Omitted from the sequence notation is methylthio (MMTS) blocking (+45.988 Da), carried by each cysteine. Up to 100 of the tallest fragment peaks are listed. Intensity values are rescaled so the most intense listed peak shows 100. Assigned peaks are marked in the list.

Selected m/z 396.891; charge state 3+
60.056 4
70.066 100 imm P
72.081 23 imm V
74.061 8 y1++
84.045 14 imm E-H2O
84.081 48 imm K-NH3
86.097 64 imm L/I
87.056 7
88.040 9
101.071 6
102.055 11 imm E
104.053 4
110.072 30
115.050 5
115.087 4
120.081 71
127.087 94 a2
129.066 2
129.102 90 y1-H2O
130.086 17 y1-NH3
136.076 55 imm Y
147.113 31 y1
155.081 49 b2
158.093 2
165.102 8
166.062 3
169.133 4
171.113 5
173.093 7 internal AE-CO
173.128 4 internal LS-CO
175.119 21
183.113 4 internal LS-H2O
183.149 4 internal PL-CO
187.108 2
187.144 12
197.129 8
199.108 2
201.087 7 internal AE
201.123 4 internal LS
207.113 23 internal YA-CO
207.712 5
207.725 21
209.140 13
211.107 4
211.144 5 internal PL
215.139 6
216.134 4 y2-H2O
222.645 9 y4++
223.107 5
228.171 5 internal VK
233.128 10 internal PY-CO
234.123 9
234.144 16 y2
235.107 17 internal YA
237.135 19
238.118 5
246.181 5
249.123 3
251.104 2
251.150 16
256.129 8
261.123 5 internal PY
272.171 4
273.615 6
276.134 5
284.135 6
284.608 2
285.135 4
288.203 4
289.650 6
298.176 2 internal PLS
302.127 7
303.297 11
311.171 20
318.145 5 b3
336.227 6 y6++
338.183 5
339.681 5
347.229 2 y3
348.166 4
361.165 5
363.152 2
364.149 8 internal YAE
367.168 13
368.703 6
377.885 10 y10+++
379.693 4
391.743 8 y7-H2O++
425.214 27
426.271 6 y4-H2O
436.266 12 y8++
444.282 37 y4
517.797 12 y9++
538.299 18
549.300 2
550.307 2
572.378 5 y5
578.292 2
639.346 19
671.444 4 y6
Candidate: GPYAEVKPLSK
Match confidence: confident, 99%
Molecular formula: C55H89N13O16 | Calculated monoisotopic mass: 1187.6550 Da | Intensity explained: 62% | Protein's organism: Mus musculus

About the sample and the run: The analysed material came from Mus musculus. Recorded for this sample: strain: TSGFP trophoblast stem cell line; material: trophoblast stem cells; genotype: Tbl1x-3xFlag overexpression; treatment: PD0325901; dose: 3 µM; extract: anti-FLAG co-immunoprecipitation of nuclear extract, on-bead digest; method: Q Exactive HF. Enzymatic digestion was performed using trypsin. Fragmentation mode: HCD.